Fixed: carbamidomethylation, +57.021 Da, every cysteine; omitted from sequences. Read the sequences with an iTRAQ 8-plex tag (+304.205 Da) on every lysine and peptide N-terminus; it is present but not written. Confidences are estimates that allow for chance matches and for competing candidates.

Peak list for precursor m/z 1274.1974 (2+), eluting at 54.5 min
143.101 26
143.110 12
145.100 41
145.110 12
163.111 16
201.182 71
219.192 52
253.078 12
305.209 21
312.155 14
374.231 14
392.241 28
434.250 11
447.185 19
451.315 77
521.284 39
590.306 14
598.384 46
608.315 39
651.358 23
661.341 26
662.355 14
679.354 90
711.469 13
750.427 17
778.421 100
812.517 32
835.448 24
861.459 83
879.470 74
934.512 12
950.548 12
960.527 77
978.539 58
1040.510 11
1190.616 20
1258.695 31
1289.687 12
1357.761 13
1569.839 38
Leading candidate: SESAVTVPDVPSFDTLFK, very high, 99%
Mods: only the fixed ones
Elemental formula: C102[13C]14H183N25[15N]2O36
Calculated monoisotopic mass: 2546.3729 Da
Share of listed intensity explained: 76%
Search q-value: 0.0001
Measured neutral mass: 2546.380 Da
Peak assignments:
778.42 b5+
679.35 b4+
861.46 b6-H2O+
960.53 b7-H2O+
451.32 y1+
879.47 b6+
978.54 b7+
598.38 y2+
521.28 b2+
608.32 b3+
1569.84 y11+
812.52 y4+
1258.70 y8+
392.24 b1+
661.34 b4-H2O+
651.36 a4+
305.21 whole tag
1190.62 b9+
447.19 internal-PSFD
750.43 a5+
312.16 internal-VPD
590.31 b3-H2O+
711.47 y3+
1357.76 y9+
1289.69 b10+
950.55 a7+

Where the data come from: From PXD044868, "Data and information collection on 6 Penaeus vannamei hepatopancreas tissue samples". Material from Penaeus vannamei was analysed. Experimental condition: material: hepatopancreas; treatment: white spot syndrome virus infection; time: 12 h post infection. Protein digestion was performed with trypsin. Instrument for these spectra: Q Exactive HF.